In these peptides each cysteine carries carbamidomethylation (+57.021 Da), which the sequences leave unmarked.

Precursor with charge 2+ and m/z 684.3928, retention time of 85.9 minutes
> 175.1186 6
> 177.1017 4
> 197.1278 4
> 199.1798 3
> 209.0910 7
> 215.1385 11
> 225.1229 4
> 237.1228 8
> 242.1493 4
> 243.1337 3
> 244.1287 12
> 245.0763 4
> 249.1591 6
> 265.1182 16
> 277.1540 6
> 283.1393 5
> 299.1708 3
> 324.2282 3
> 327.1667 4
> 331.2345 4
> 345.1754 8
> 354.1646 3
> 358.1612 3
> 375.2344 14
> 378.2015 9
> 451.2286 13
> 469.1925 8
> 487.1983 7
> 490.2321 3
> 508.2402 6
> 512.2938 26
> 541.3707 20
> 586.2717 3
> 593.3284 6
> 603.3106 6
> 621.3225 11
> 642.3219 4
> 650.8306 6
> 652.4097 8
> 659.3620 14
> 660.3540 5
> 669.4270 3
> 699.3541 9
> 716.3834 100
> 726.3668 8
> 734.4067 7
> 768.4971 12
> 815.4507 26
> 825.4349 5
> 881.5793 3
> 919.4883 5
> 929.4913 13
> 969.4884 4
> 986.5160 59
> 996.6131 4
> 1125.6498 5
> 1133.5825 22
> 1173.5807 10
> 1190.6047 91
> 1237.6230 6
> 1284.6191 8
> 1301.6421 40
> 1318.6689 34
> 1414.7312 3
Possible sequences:
1. ELEDIVQPIIAK (90%)
Calculated mass: 1366.7708 Da; Bond coverage: 7 of 11; Source protein: Uncharacterized protein (g.33059, A0A1B6FP92); Residues the ladder does not order: E1-L2, P8-I9, I10-K12
Fragment ions: {"y_3": 331.23, "y_5": 541.37, "y_6": 669.43, "y_7": 768.50, "y_8": 881.58, "y_9": 996.61, "y_10": 1125.65, "b_2": 243.13, "b_4": 487.20, "b_6": 699.35, "b_2-H2O": 225.12, "b_3-H2O": 354.16, "b_4-H2O": 469.19, "a_2": 215.14}

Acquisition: Conditions of this sample: organism: Cuerna striata; material: spermatostyles (pooled from several males); extract: SDS-PAGE gel slice, in-gel tryptic digest; fraction: gel slice 2. Digested with trypsin. Spectrometer: Orbitrap Fusion Lumos.